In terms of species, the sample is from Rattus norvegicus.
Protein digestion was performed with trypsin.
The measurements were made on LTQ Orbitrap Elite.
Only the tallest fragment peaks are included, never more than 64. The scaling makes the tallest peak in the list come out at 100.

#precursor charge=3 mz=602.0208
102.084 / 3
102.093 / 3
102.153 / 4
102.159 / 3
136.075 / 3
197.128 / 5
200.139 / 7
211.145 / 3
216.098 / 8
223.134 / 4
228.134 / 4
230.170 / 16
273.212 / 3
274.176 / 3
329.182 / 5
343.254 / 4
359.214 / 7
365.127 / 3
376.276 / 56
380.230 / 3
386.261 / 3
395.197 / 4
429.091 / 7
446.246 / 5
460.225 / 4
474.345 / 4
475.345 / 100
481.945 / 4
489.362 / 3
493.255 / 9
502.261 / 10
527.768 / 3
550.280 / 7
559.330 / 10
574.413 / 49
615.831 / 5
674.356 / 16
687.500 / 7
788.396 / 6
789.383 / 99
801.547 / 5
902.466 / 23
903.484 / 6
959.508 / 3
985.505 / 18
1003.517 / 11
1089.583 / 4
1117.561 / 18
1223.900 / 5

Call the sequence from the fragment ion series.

A neutral mass of 1803.041 Da follows from the precursor at m/z 602.0208 with charge 3+.

From the C-terminus, the y series, with water plus one proton (19.018) as its origin:
y1 376.276: +357.258 = K(+229.16)
y2 475.345: +99.069 = V
y3 574.413: +99.068 = V
y4 687.500: +113.087 = L/I
y5 801.547: +114.047 = N
Between the last y ion and the whole peptide (MH+): 1002.50 = a gap (residues unknown)

Stepping through the b ions from the N-terminus, beginning from a proton (1.007):
b1 359.214: +358.207 = E with the terminal +229.16
b2 446.246: +87.032 = S
b3 559.330: +113.084 = L/I
b4 674.356: +115.026 = D
b5 789.383: +115.027 = D
b6 902.466: +113.083 = L/I
b7 1003.517: +101.051 = T
b8 1117.561: +114.044 = N

Spectrum assigned to [TMT6plex]-ESLDDLTNLVVK[TMT6plex] (calc. 1803.040 Da). Telling L from I takes more than these masses.

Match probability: 99%
Identified fragments: 200.139 [internal NL-28], 216.098 [internal TN], 228.134 [internal NL], 230.170 [intact tag], 329.182 [internal LTN], 359.214 [b1], 376.276 [y1], 446.246 [b2], 475.345 [y2], 559.330 [b3], 574.413 [y3], 674.356 [b4], 687.500 [y4], 789.383 [b5], 801.547 [y5], 902.466 [b6], 985.505 [b7-18], 1003.517 [b7], 1117.561 [b8]